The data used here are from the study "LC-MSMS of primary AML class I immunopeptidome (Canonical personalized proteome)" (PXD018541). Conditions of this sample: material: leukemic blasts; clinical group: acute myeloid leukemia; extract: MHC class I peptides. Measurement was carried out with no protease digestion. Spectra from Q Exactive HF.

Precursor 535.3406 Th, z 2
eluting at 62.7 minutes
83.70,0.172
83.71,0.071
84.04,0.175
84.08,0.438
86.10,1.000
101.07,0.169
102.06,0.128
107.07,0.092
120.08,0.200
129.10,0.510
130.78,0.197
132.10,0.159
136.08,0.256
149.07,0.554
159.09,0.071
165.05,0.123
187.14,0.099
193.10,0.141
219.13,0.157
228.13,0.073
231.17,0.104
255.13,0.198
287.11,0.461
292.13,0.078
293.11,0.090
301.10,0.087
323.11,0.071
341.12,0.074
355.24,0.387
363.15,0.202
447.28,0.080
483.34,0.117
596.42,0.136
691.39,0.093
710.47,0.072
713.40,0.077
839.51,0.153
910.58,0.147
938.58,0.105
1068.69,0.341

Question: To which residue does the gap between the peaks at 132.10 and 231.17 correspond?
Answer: Between the peaks lies a gap of 99.07, matching valine (V), for which the residue mass is 99.07.

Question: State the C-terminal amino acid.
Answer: Leucine or isoleucine, written L/I.

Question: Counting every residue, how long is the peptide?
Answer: It contains 9 residues.

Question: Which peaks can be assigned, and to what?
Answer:
y1	132.10
y2	231.17
b3	355.24
b4	483.34
b5	596.42
b6	710.47
b7	839.51
b8	938.58
a8	910.58
imm(E-H2O)	84.04
imm(K-NH3)	84.08
imm(L/I)	86.10
imm(E)	102.06

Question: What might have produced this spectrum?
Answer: RVVKLNEVI
Probability: 0.99

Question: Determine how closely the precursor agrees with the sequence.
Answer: A theoretical m/z of 535.3400 puts the error at +1.0 ppm.

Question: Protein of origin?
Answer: S-adenosylhomocysteine hydrolase-like protein 1 (AHCYL1, O43865), residues 356 to 364.